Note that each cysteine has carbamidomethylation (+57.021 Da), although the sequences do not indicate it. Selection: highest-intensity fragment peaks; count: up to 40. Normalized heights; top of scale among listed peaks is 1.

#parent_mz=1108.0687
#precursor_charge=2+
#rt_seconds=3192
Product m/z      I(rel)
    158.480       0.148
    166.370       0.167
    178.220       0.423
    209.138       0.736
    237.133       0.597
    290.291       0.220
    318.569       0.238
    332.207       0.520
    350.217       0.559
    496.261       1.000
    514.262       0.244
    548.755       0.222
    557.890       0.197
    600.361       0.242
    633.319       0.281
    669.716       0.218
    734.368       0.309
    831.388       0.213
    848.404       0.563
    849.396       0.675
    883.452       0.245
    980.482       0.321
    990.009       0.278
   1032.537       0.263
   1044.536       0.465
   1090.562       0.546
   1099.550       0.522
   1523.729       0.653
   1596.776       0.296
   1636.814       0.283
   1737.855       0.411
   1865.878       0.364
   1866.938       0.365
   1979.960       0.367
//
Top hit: HVIQTLSQEFALSQHPHSR (prob. 99%)
Chemical formula: C97H151N31O29
Monoisotopic mass: 2214.1294 Da
Precursor mass error: -3.0 ppm
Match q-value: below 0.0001
From protein: Protein VAC14 homolog (VAC14, Q08AM6)
Residues: 51-69
Taxon: Homo sapiens
Order not fixed by the main ion series: H1-V2, S7-F10, A11-L12, S13-Q14, P16-R19
Fragment ions: y4 = 496.261, y5 = 633.319, y7 = 848.404, y9 = 1032.537, y13 = 1523.729, y14 = 1636.814, y15 = 1737.855, y17^2 = 990.009, b2 = 237.133, b3 = 350.217, y7-17 = 831.388, b3-18 = 332.207, a2 = 209.138, parent-17^2 = 1099.550

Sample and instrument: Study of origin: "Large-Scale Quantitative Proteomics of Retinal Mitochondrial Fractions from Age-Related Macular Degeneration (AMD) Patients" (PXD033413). Taxonomy: Homo sapiens. Conditions of this sample: material: retinal pigment epithelium, organelle-enriched fraction; clinical group: early AMD (Minnesota Grading System stage 2). Protein digestion was performed with trypsin. What were the spectra measured on? Orbitrap Fusion Lumos.